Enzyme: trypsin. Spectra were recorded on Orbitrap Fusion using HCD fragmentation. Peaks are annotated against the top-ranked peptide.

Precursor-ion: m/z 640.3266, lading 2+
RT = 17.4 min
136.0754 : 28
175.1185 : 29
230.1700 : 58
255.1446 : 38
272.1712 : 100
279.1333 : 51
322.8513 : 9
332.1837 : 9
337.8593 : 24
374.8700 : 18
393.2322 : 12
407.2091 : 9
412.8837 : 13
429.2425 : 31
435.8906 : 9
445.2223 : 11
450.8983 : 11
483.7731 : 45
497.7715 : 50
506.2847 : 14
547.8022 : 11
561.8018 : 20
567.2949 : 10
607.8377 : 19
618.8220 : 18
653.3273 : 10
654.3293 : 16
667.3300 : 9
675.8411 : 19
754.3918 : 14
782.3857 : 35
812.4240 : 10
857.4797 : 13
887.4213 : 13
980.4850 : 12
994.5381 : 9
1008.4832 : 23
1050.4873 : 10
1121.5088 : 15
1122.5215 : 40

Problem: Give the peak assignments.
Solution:
  175.1185 y1
  272.1712 y2
  887.4213 y8
  393.2322 b1
  567.2949 b3
  654.3293 b4
  782.3857 b5
  1008.4832 b7
  255.1446 y2-NH3
  754.3918 a5
  980.4850 a7
  136.0754 immonium Y
  230.1700 whole tag

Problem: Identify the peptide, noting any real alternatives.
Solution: (tmt)-YSSSQPEPR (prob. 0.99)

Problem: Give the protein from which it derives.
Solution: Serine/threonine-protein kinase Chk1 (CHEK1, O14757), residues 314 to 322.

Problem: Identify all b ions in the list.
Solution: b1, b3, b4, b5 and b7.